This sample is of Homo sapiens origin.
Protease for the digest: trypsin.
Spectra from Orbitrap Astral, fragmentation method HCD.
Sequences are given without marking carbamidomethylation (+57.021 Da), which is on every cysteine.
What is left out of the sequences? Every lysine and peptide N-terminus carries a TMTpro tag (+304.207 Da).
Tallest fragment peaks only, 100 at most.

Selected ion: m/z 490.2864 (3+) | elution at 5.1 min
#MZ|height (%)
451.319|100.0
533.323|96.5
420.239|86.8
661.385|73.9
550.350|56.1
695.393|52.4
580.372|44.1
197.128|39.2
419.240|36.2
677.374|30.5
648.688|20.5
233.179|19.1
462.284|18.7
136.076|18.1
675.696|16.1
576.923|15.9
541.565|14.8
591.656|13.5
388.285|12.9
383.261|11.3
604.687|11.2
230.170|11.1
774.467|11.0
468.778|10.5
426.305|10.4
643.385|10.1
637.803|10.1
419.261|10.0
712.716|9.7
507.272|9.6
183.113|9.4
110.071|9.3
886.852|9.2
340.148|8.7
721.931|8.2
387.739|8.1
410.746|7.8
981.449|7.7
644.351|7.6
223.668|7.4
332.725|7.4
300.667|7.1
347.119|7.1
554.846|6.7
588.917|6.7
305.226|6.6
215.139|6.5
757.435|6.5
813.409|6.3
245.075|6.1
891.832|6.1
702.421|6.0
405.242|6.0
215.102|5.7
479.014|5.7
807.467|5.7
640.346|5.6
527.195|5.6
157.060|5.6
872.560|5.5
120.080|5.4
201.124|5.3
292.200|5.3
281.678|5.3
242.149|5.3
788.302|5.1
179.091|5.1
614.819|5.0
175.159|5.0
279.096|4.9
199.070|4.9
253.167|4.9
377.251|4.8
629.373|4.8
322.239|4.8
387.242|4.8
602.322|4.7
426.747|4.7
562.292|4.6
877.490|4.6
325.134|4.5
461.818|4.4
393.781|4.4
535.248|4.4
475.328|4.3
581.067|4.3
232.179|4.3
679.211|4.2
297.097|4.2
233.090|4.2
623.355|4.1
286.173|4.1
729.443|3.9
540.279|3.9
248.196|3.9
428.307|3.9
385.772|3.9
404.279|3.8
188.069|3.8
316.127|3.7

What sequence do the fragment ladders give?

The precursor's neutral mass is 1467.837 Da, given m/z 490.2864 and charge 3+.

From the C-terminus, the y series, with water plus one proton (19.018) as its origin:
y1 451.319: +432.301 = K(+304.21)
y2 580.372: +129.053 = E
y3 695.393: +115.021 = D
Step from the last y ion to MH+: 773.45 = residues left unassigned

b-ion series, N-terminus onward, starting at 1.007 (a proton):
b1 420.239: +419.232 = D with the terminal +304.21
b2 533.323: +113.084 = L/I
b3 661.385: +128.062 = Q
b4 774.467: +113.082 = L/I
Between the last b ion and the whole peptide (MH+ - H2O): 676.37 = residues left unassigned

So the match is DLQLDEK, and its mass works out to 1467.843 Da. These steps cannot tell L from I.

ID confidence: 95%
Peak annotations: 451.319 -> y1, 533.323 -> b2, 420.239 -> b1, 661.385 -> b3, 695.393 -> y3, 580.372 -> y2, 677.374 -> y3-H2O, 774.467 -> b4, 468.778 -> y5²⁺, 643.385 -> b3-H2O, 644.351 -> b3-NH3, 757.435 -> b4-NH3, 245.075 -> int DE, 281.678 -> y2-H2O²⁺, 242.149 -> int LQ